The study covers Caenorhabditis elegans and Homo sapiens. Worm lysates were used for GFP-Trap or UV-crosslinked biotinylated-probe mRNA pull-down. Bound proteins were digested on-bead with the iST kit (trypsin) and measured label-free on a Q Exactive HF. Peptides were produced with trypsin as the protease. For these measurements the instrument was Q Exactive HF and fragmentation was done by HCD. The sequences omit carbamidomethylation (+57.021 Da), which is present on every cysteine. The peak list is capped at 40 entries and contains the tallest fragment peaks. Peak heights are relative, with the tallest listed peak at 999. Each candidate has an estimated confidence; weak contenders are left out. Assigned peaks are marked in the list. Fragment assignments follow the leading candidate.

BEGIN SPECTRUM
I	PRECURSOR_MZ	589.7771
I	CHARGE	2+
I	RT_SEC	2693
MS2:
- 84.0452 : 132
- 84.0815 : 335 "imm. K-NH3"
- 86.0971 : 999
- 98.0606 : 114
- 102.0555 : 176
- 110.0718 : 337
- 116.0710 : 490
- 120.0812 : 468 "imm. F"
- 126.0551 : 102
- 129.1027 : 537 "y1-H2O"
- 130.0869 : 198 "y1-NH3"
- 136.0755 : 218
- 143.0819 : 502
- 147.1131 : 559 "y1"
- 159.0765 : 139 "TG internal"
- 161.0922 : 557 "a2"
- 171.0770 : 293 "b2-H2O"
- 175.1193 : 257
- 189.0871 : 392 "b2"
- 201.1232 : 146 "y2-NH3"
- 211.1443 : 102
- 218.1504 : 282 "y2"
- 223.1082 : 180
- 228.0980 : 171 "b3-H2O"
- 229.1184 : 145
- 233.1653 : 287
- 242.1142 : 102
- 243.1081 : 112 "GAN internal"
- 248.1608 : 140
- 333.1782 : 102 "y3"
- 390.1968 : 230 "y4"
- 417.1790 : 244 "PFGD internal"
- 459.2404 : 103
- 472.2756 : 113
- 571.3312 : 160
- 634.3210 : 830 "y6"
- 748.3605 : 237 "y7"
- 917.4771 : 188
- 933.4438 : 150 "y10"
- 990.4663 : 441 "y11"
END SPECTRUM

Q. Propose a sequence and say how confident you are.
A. STGGGANPFGDAK, probability 99%